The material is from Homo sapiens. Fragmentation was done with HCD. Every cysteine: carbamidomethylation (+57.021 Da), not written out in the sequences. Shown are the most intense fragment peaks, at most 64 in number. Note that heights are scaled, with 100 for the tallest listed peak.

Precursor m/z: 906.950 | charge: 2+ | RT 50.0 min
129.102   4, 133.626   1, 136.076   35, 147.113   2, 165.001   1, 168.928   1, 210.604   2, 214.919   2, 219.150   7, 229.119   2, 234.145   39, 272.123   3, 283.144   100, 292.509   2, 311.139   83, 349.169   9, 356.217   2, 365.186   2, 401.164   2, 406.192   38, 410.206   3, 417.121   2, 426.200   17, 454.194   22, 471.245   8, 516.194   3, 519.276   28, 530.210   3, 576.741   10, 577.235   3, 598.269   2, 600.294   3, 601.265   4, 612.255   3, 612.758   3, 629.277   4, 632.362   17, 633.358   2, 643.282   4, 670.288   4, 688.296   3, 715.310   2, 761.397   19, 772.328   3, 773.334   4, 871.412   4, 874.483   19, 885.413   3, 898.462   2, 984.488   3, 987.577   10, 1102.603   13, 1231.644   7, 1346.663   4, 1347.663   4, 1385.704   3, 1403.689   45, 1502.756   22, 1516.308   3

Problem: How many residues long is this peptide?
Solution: Peptide length = 16 residues.

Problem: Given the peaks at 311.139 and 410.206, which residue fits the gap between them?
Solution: Observed 99.067, residue mass 99.068, matched to valine (V).

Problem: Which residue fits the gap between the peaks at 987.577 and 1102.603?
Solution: The residue matching the gap of 115.026 is aspartate (D), residue mass 115.027.

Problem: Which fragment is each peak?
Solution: 147.113 y1, 234.145 y2, 349.169 y3, 406.192 y4, 519.276 y5, 632.362 y6, 761.397 y7, 874.483 y8, 987.577 y9, 1102.603 y10, 1231.644 y11, 1346.663 y12, 1403.689 y13, 1502.756 y14, 311.139 b2, 410.206 b3, 129.102 y1-H2O, 283.144 a2, 229.119 internal DL, 272.123 internal VGD, 356.217 internal LLE, 401.164 internal VGDE, 471.245 internal EDLL, 136.076 Imm-Y, 1347.663 y12 13C

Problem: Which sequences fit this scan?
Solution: YFVGDEDLLEIIGN(+0.98)SK, 0.99